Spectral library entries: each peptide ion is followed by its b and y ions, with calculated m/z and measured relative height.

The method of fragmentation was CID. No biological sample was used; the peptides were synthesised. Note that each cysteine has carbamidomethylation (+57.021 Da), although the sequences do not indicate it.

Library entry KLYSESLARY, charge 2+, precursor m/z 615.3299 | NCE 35
m=182.081 h=1 = y1,
m=242.186 h=6 = b2,
m=338.182 h=6 = y2,
m=369.693 h=2 = y6^2+,
m=405.250 h=7 = b3,
m=409.219 h=10 = y3,
m=492.282 h=4 = b4,
m=494.740 h=1 = y8^2+,
m=522.303 h=7 = y4,
m=524.793 h=41 = b9^2+,
m=609.336 h=21 = y5,
m=621.324 h=2 = b5,
m=708.356 h=2 = b6,
m=738.378 h=15 = y6,
m=821.440 h=4 = b7,
m=825.410 h=50 = y7,
m=892.477 h=4 = b8,
m=988.473 h=100 = y8,
m=1048.579 h=2 = b9,
m=1101.557 h=52 = y9

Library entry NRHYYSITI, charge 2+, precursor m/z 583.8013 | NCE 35
m=233.150 h=29 = y2,
m=271.151 h=5 = b2,
m=346.234 h=4 = y3,
m=367.672 h=10 = b5^2+,
m=408.210 h=5 = b3,
m=411.188 h=26 = b6^2+,
m=433.266 h=2 = y4,
m=467.730 h=35 = b7^2+,
m=518.254 h=100 = b8^2+,
m=526.780 h=8 = y8^2+,
m=571.274 h=15 = b4,
m=596.329 h=2 = y5,
m=734.337 h=27 = b5,
m=759.392 h=2 = y6,
m=821.369 h=12 = b6,
m=896.451 h=4 = y7,
m=934.453 h=50 = b7,
m=1035.501 h=1 = b8

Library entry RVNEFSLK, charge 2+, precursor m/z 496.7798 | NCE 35
m=147.113 h=14 = y1,
m=256.177 h=2 = b2,
m=260.197 h=15 = y2,
m=312.174 h=2 = y5^2+,
m=323.669 h=2 = b5^2+,
m=347.229 h=13 = y3,
m=367.185 h=6 = b6^2+,
m=369.195 h=2 = y6^2+,
m=370.220 h=10 = b3,
m=418.729 h=2 = y7^2+,
m=423.727 h=2 = b7^2+,
m=499.262 h=2 = b4,
m=623.340 h=2 = y5,
m=646.331 h=21 = b5,
m=733.363 h=54 = b6,
m=737.383 h=4 = y6,
m=836.451 h=4 = y7,
m=846.447 h=100 = b7

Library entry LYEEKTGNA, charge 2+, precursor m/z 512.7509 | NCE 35
m=277.155 h=41 = b2,
m=362.167 h=3 = y4,
m=374.677 h=1 = y7^2+,
m=406.197 h=9 = b3,
m=456.209 h=6 = y8^2+,
m=468.227 h=4 = b8^2+,
m=490.262 h=11 = y5,
m=535.240 h=6 = b4,
m=619.305 h=22 = y6,
m=663.335 h=3 = b5,
m=748.347 h=100 = y7,
m=764.383 h=1 = b6,
m=821.404 h=1 = b7,
m=911.411 h=5 = y8

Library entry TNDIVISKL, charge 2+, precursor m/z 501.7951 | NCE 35
m=216.098 h=73 = b2,
m=260.197 h=19 = y2,
m=331.125 h=39 = b3,
m=347.229 h=68 = y3,
m=436.248 h=58 = b8^2+,
m=444.209 h=55 = b4,
m=451.271 h=2 = y8^2+,
m=460.313 h=75 = y4,
m=543.277 h=64 = b5,
m=559.381 h=100 = y5,
m=656.361 h=70 = b6,
m=672.465 h=27 = y6,
m=743.393 h=31 = b7,
m=787.492 h=68 = y7,
m=871.488 h=51 = b8,
m=901.535 h=3 = y8

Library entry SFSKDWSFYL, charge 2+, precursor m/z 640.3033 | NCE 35
m=235.108 h=10 = b2,
m=283.134 h=4 = b5^2+,
m=295.165 h=45 = y2,
m=322.140 h=2 = b3,
m=442.234 h=6 = y3,
m=450.235 h=9 = b4,
m=493.224 h=5 = b8^2+,
m=529.266 h=14 = y4,
m=565.262 h=33 = b5,
m=574.756 h=94 = b9^2+,
m=596.787 h=3 = y9^2+,
m=715.345 h=6 = y5,
m=751.341 h=36 = b6,
m=830.372 h=3 = y6,
m=838.373 h=16 = b7,
m=958.467 h=4 = y7,
m=985.441 h=100 = b8,
m=1045.499 h=49 = y8,
m=1148.505 h=19 = b9

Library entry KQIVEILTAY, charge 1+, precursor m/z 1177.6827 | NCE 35
m=469.313 h=3 = b4,
m=580.334 h=2 = y5,
m=598.356 h=6 = b5,
m=711.440 h=18 = b6,
m=824.524 h=32 = b7,
m=925.572 h=32 = b8,
m=996.609 h=100 = b9

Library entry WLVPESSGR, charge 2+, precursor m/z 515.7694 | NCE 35
m=300.171 h=43 = b2,
m=316.654 h=3 = y6^2+,
m=366.188 h=7 = y7^2+,
m=399.239 h=37 = b3,
m=406.204 h=2 = y4,
m=496.292 h=1 = b4,
m=625.334 h=2 = b5,
m=632.300 h=100 = y6,
m=731.368 h=32 = y7,
m=844.452 h=1 = y8

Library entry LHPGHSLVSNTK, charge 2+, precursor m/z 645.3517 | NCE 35
m=251.150 h=33 = b2,
m=443.243 h=2 = y8^2+,
m=449.235 h=2 = y4,
m=520.280 h=31 = y10^2+,
m=572.299 h=2 = b11^2+,
m=588.810 h=5 = y11^2+,
m=629.315 h=1 = b6,
m=748.420 h=2 = y7,
m=841.468 h=2 = b8,
m=885.479 h=2 = y8,
m=942.500 h=2 = y9,
m=1039.553 h=100 = y10,
m=1042.543 h=2 = b10

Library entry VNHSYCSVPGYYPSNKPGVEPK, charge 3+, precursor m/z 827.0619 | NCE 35
m=244.166 h=4 = y2,
m=351.178 h=6 = b3,
m=373.208 h=2 = y3,
m=438.210 h=4 = b4,
m=526.790 h=30 = y10^2+,
m=529.298 h=1 = y5,
m=551.243 h=2 = b10^2+,
m=601.273 h=4 = b5,
m=608.322 h=18 = y11^2+,
m=626.351 h=18 = y6,
m=632.774 h=2 = b11^2+,
m=689.854 h=2 = y12^2+,
m=714.306 h=2 = b12^2+,
m=718.364 h=3 = y13^2+,
m=754.446 h=4 = y7,
m=761.304 h=5 = b6,
m=762.832 h=3 = b13^2+,
m=766.891 h=100 = y14^2+,
m=806.348 h=1 = b14^2+,
m=816.425 h=25 = y15^2+,
m=848.336 h=3 = b7,
m=859.941 h=7 = y16^2+,
m=868.489 h=2 = y8,
m=939.956 h=25 = y17^2+,
m=947.404 h=33 = b8,
m=955.521 h=6 = y9,
m=1021.488 h=32 = y18^2+,
m=1052.573 h=62 = y10,
m=1053.989 h=35 = b19^2+,
m=1065.004 h=48 = y19^2+,
m=1101.478 h=4 = b10,
m=1118.510 h=16 = b20^2+,
m=1133.533 h=12 = y20^2+,
m=1215.637 h=12 = y11,
m=1264.542 h=8 = b11,
m=1427.605 h=9 = b12,
m=1435.722 h=2 = y13,
m=1532.774 h=8 = y14

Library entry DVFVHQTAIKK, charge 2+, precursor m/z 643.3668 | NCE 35
m=215.103 h=13 = b2,
m=275.208 h=12 = y2,
m=362.171 h=47 = b3,
m=388.292 h=8 = y3,
m=413.251 h=20 = y7^2+,
m=414.206 h=3 = b7^2+,
m=459.329 h=12 = y4,
m=461.239 h=9 = b4,
m=462.785 h=26 = y8^2+,
m=536.319 h=100 = y9^2+,
m=560.377 h=23 = y5,
m=570.314 h=13 = b10^2+,
m=585.853 h=56 = y10^2+,
m=598.298 h=23 = b5,
m=688.435 h=27 = y6,
m=726.357 h=12 = b6,
m=825.494 h=78 = y7,
m=827.405 h=8 = b7,
m=898.442 h=20 = b8,
m=924.562 h=21 = y8,
m=1011.526 h=60 = b9,
m=1071.631 h=12 = y9,
m=1139.621 h=20 = b10